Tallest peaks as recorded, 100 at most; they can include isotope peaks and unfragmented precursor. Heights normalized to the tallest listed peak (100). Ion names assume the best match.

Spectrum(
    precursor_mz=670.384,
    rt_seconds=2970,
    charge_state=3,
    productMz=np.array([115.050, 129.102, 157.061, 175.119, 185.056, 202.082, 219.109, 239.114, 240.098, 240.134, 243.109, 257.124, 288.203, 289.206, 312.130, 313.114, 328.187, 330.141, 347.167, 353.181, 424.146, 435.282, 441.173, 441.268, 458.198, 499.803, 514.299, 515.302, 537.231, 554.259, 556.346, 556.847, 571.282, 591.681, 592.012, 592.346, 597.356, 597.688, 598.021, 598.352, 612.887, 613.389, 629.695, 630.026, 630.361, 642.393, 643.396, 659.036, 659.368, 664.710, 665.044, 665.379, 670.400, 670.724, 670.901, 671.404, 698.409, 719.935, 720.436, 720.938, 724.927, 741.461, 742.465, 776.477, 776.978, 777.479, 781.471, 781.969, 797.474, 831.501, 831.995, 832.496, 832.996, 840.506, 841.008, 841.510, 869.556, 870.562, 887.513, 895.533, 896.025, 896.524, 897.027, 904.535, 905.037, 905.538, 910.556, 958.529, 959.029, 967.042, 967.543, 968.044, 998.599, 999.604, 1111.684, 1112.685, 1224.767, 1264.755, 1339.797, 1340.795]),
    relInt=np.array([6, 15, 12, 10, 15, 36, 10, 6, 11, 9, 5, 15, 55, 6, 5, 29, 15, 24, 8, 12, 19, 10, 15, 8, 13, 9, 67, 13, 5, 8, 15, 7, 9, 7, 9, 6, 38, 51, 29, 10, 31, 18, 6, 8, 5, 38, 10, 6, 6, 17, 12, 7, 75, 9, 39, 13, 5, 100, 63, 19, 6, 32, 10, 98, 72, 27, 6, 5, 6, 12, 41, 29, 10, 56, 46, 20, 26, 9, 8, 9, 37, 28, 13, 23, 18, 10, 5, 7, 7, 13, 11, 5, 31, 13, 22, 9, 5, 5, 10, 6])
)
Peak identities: 175.119 = y1; 185.056 = b2-NH3; 202.082 = b2; 243.109 = int(NQ); 257.124 = int(QQ); 288.203 = y2; 289.206 = y2 13C; 312.130 = b3-H2O; 313.114 = b3-NH3; 328.187 = int(LVD); 330.141 = b3; 435.282 = y7²⁺; 441.173 = b4-NH3; 441.268 = int(LVDI); 458.198 = b4; 499.803 = y8²⁺; 514.299 = y4; 515.302 = y4 13C; 554.259 = b5-NH3; 556.346 = y9²⁺; 556.847 = y9²⁺ 13C; 571.282 = b5; 612.887 = y10²⁺; 613.389 = y10²⁺ 13C; 642.393 = y5; 643.396 = y5 13C; 664.710 = precursor-NH3³⁺; 665.044 = precursor-NH3³⁺ 13C; 665.379 = precursor-NH3³⁺ 13C2; 719.935 = y12²⁺; 720.436 = y12²⁺ 13C; 720.938 = y12²⁺ 13C2; 741.461 = y6; 742.465 = y6 13C; 776.477 = y13²⁺; 776.978 = y13²⁺ 13C; 777.479 = y13²⁺ 13C2; 831.501 = y14-H2O²⁺; 831.995 = y14-NH3²⁺; 832.496 = y14-NH3²⁺ 13C; 832.996 = y14-NH3²⁺ 13C2; 840.506 = y14²⁺; 841.008 = y14²⁺ 13C; 841.510 = y14²⁺ 13C2; 869.556 = y7; 870.562 = y7 13C; 895.533 = y15-H2O²⁺; 896.025 = y15-NH3²⁺; 896.524 = y15-NH3²⁺ 13C; 897.027 = y15-NH3²⁺ 13C2; 904.535 = y15²⁺; 905.037 = y15²⁺ 13C; 905.538 = y15²⁺ 13C2; 998.599 = y8; 999.604 = y8 13C; 1111.684 = y9; 1112.685 = y9 13C; 1224.767 = y10; 1339.797 = y11; 1340.795 = y11 13C
Leading candidate: SNQQLVDIIEKVKPEIR
Conf.: confident, 99%
Chemical formula: C88H153N25O28
Intensity explained: 73%
Bond coverage: 14 of 16
Neutral mass: 2008.130 Da
Residues whose order the peaks leave open: S1-N2, P14-E15

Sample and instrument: Species of origin: Homo sapiens. Peptides were generated by digestion with trypsin. Fragmentation type: HCD.